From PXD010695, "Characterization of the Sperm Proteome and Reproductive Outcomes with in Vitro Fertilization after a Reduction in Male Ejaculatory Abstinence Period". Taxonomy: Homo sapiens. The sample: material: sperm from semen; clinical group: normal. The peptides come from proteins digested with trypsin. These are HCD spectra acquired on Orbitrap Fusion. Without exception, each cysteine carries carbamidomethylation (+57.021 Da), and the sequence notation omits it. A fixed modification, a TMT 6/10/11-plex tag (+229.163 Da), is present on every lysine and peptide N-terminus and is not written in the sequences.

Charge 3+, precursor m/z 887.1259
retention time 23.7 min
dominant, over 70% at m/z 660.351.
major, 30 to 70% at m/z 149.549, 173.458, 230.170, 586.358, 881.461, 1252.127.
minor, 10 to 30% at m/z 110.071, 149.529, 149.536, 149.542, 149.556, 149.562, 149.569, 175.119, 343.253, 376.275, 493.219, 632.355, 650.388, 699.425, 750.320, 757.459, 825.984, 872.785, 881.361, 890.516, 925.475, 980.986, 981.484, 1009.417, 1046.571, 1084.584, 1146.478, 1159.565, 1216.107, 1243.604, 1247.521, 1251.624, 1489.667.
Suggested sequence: LLQDKDQLTHQMQEGTCR
Match probability: 0.99
Modified residues: only the fixed ones | Calculated monoisotopic mass: 2658.3624 Da | Error: -2.4 ppm | Matched intensity: 41% | Backbone bonds with an ion: 11 of 17 | Observed mass: 2658.356 Da
Marked peaks: [(175.119, "y(1)"), (493.219, "y(4)"), (750.320, "y(6)"), (881.361, "y(7)"), (1009.417, "y(8)"), (1146.478, "y(9)"), (1247.521, "y(10)"), (980.986, "y(14)^2"), (343.253, "b(1)"), (699.425, "b(4)"), (586.358, "b(6)^2"), (650.388, "b(7)^2"), (757.459, "b(9)^2"), (825.984, "b(10)^2"), (881.461, "precursor-17^3"), (110.071, "Imm-H"), (230.170, "cleaved tag"), (981.484, "y(14)^2 13C")]